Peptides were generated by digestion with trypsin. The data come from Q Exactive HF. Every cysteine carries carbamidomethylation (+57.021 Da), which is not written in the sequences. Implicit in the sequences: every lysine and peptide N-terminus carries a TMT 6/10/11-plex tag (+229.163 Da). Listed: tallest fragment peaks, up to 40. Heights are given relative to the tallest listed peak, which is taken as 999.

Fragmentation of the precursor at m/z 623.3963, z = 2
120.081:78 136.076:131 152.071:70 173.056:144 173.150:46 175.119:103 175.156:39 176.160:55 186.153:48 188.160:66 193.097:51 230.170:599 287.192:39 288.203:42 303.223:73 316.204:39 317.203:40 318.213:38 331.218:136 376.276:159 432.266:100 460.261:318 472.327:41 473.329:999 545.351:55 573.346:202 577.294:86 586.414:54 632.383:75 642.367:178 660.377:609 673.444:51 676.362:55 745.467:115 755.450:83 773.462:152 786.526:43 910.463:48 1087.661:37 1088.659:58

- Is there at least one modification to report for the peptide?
  Nope.

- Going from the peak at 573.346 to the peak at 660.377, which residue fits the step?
  Measured gap 87.031 versus residue mass 87.032: a match to serine (S).

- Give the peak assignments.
  376.28	y1 +K
473.33	y2 +P
586.41	y3 +I
673.44	y4 +S
786.53	y5 +L
331.22	b1 +T
460.26	b2 +E
573.35	b3 +L
660.38	b4 +S
773.46	b5 +I
642.37	b4-H2O
755.45	b5-H2O
303.22	a1
432.27	a2
545.35	a3
632.38	a4
745.47	a5
230.17	whole tag

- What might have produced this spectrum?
  TELSIPK
Match confidence: confident, 99%
Runners-up: none in contention

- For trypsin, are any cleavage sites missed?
  Missed sites: 0.